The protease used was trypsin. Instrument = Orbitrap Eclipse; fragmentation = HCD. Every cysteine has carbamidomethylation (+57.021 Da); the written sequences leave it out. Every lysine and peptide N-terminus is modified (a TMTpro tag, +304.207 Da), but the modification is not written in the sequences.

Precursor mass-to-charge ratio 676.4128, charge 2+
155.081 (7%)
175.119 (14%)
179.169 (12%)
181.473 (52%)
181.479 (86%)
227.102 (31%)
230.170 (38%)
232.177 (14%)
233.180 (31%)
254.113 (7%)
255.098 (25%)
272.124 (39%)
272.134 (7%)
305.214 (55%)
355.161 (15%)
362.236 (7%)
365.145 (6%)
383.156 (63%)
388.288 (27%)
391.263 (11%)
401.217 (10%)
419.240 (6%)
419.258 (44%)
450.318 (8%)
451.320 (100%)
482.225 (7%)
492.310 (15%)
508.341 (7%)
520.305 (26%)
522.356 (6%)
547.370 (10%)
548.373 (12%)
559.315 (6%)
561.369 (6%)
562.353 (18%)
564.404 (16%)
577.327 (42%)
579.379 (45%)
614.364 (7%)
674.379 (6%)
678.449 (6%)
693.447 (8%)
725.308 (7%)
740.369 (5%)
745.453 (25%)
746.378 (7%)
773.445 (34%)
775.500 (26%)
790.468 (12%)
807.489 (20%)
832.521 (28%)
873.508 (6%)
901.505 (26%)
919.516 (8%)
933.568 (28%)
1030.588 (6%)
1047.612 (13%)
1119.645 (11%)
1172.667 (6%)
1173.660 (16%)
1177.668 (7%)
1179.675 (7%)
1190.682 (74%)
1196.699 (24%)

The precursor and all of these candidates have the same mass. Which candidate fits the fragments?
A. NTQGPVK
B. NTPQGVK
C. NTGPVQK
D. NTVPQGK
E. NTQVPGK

Option C: NTGPVQK. Tally of matched b and y ions: 6 for A, 6 for B, 12 for C, 7 for D and 7 for E.

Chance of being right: 0.99
Ion assignments: {"305.214": "intact tag", "391.263": "a1", "419.258": "b1", "451.320": "y1", "492.310": "a2", "520.305": "b2", "559.315": "b3-H2O", "561.369": "y2-H2O", "562.353": "y2-NH3", "577.327": "b3", "579.379": "y2", "674.379": "b4", "678.449": "y3", "745.453": "a5", "773.445": "b5", "775.500": "y4", "832.521": "y5", "873.508": "a6", "901.505": "b6", "933.568": "y6"}